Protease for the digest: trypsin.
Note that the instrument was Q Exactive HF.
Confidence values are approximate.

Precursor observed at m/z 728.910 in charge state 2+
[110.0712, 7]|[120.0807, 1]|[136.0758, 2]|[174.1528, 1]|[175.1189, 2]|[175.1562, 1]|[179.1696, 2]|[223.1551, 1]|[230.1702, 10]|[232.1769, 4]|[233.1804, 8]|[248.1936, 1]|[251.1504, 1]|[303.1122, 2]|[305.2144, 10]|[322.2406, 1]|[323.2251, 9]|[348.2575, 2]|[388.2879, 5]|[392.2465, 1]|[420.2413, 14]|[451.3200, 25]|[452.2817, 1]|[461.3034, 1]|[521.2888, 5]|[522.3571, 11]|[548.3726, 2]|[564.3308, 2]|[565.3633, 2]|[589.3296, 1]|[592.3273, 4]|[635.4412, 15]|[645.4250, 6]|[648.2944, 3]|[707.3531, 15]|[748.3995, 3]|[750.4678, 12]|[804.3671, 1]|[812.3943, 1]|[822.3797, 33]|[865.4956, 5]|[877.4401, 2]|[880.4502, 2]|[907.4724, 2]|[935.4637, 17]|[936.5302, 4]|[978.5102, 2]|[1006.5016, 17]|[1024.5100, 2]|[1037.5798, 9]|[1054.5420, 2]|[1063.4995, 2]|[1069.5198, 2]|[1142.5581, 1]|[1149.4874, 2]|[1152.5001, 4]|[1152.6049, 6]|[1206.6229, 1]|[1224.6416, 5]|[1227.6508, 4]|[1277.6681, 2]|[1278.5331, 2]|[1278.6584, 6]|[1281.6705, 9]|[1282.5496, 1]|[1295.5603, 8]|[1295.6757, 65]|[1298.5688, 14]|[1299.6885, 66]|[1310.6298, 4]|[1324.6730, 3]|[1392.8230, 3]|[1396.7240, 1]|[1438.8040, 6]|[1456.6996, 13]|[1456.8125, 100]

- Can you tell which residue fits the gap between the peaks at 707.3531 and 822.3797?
  The interval measures 115.0266 and matches aspartate (D), residue mass 115.0269.

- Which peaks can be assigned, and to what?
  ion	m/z
y1	451.3200
y2	522.3571
y3	635.4412
y4	750.4678
y5	865.4956
y6	936.5302
y7	1037.5798
b1	420.2413
b2	521.2888
b3	592.3273
b4	707.3531
b5	822.3797
b6	935.4637
b7	1006.5016
b5-H2O	804.3671
a1	392.2465
a3	564.3308
a6	907.4724
a7	978.5102
parent	1456.8125
whole tag	305.2144

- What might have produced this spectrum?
  - [TMTpro]-DTAN[Deamidated]DLAK[TMTpro]: firm

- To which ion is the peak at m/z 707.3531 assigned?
  m/z 707.3531 is assigned as b4, that is, the first 4 residues (DTAN), charge 1+.

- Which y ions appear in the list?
  y1, y2, y3, y4, y5, y6 and y7.

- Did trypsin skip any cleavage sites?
  Missed cleavages: none.

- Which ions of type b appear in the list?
  b1, b2, b3, b4, b5, b6 and b7.